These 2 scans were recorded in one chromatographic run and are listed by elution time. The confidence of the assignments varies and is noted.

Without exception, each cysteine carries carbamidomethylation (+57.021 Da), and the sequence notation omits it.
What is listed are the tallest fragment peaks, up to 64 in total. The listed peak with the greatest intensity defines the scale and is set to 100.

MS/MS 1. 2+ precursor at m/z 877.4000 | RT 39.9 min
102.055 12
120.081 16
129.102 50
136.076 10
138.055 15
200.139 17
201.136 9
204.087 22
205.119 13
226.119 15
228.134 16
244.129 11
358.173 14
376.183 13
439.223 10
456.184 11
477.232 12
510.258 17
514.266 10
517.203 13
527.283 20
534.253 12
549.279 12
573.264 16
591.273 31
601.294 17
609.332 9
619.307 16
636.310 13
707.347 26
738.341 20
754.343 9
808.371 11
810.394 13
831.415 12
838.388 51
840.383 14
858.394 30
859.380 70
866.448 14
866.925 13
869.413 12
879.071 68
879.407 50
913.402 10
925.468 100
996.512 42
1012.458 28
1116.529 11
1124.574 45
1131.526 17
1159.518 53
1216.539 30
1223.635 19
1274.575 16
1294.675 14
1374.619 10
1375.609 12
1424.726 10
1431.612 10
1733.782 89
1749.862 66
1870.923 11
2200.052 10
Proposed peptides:
1) LGGLDYMYSAQGNGGGPP (very weak)
Precursor neutral mass: 1752.785 Da
Fragment ions: 754.343 is y9, 228.134 is b3, 619.307 is b6, 913.402 is b8, 601.294 is b6-H2O, 200.139 is a3, 136.076 is imm Y

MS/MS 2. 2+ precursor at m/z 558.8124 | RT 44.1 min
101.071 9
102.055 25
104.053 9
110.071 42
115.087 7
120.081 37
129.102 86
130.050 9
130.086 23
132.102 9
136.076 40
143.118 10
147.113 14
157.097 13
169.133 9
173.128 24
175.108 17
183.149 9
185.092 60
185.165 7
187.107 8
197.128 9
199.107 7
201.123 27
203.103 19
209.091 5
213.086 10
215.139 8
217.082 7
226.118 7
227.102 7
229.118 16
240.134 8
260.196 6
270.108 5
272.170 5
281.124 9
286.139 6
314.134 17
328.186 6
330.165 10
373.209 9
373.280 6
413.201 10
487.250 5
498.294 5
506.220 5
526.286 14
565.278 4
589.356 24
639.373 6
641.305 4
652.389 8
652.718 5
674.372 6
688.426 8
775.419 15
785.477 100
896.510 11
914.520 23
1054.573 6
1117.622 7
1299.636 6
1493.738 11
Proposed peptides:
1) TTEPVSELLK (very strong)
Precursor mass error: +2.5 ppm
Precursor neutral mass: 1115.610 Da
Order not shown by the fragments: S6-E7
Fragment ions: 147.113 is y1, 260.196 is y2, 373.280 is y3, 589.356 is y5, 688.426 is y6, 785.477 is y7, 914.520 is y8, 203.103 is b2, 129.102 is y1-H2O, 130.086 is y1-NH3, 896.510 is y8-H2O, 185.092 is b2-H2O, 314.134 is b3-H2O, 175.108 is a2, 330.165 is internal SEL, 413.201 is internal EPVS, 526.286 is internal PVSEL, 639.373 is internal PVSELL, 102.055 is imm E

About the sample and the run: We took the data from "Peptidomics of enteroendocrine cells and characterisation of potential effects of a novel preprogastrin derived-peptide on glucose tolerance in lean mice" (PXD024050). Organism(s): Mus musculus. No protease was added before measurement. Recorded on Q Exactive.